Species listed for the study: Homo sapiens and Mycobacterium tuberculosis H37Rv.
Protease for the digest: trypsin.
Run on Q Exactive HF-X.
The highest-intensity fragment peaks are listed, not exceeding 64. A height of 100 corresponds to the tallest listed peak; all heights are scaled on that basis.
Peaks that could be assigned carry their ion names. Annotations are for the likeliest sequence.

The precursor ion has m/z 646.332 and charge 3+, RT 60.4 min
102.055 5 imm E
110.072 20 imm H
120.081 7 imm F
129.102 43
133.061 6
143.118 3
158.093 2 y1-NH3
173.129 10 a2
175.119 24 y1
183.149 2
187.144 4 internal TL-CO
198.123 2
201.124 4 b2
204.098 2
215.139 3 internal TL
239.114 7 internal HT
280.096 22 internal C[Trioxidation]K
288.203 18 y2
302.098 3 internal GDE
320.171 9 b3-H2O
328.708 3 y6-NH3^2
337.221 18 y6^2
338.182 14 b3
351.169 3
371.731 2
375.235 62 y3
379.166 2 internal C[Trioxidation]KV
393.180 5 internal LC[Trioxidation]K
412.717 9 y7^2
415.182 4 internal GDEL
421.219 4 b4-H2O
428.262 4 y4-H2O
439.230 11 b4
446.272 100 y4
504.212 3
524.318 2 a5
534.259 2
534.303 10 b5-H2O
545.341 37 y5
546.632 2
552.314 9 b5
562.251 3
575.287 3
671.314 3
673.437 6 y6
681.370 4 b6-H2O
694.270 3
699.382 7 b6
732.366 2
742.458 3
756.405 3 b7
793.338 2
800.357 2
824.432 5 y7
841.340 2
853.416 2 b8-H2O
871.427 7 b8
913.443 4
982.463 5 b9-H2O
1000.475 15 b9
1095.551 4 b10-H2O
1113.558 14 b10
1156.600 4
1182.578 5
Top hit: SLHTLFGDELC[Trioxidation]KVASLR - 70%
Observed mass: 1935.974 Da